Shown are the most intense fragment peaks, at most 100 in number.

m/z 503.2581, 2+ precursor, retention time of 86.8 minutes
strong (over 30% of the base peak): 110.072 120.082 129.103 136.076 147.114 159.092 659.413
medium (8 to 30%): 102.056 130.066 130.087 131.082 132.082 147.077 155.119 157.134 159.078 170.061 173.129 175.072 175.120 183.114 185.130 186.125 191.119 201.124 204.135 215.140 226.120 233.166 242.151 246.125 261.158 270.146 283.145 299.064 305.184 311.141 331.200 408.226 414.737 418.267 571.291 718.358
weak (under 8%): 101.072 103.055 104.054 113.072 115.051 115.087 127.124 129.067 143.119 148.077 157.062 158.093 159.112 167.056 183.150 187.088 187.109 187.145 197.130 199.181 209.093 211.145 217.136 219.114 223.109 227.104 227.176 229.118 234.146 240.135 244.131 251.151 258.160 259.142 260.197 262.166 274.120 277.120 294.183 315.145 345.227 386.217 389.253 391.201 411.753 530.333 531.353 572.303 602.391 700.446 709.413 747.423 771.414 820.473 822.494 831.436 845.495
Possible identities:
* SSLFYFNK | secure, 99%
PTMs: none; Elemental formula: C49H68N10O13; Error: +4.9 ppm; Explained intensity: 32%; From protein: Protein disulfide isomerase (CAALFM_C504340WA, A0A1D8PNX4); Location: 232-239; Neutral mass: 1004.502 Da; Residues whose order the peaks leave open: none
Annotation: 120.08 imm. F; 129.10 y1-H2O; 130.09 y1-NH3; 136.08 imm. Y; 147.08 a2; 147.11 y1; 157.06 b2-H2O; 175.07 b2; 244.13 y2-NH3; 261.16 y2; 270.15 b3-H2O; 391.20 y3-NH3; 408.23 y3; 571.29 y4; 718.36 y5

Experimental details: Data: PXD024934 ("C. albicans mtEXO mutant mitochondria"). The sample derives from Candida albicans. Recorded for this sample: material: isolated mitochondria; extract: FASP trypsin digest. Digestion was done with trypsin. Fragmentation: HCD; instrument: LTQ Orbitrap Elite.